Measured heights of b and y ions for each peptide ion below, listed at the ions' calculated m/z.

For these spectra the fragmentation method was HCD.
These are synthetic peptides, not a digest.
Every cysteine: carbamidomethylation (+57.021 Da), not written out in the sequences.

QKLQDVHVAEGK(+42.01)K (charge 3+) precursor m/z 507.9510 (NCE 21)
	455.261 <100> = y8^2
	633.346 <43> = y11^2
	613.330 <25> = b5
	574.320 <22> = y5
	673.388 <16> = y6
	405.727 <10> = y7^2
	576.804 <9> = y10^2
	425.233 <8> = b7^2
	474.767 <7> = b8^2
	512.775 <7> = y9^2
	503.282 <6> = y4
	374.240 <4> = y3
	147.113 <3> = y1
	370.245 <3> = b3
	697.394 <3> = y12^2
	510.285 <2> = b9^2
	688.370 <2> = b12^2
	257.161 <1> = b2
	337.198 <1> = y6^2
	810.447 <1> = y7

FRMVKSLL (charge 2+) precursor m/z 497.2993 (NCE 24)
	431.752 <100> = b7^2
	662.381 <58> = b5
	534.286 <26> = b4
	749.413 <21> = b6
	245.186 <18> = y2
	132.102 <10> = y1
	375.210 <10> = b6^2
	862.497 <7> = b7
	332.218 <6> = y3
	460.313 <5> = y4
	304.177 <4> = b2
	331.694 <4> = b5^2
	690.422 <4> = y6
	435.217 <2> = b3

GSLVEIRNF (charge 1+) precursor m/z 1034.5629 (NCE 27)
	549.314 <100> = y4
	869.484 <43> = b8
	755.441 <38> = b7
	486.256 <20> = b5
	436.230 <10> = y3
	599.340 <10> = b6
	357.213 <8> = b4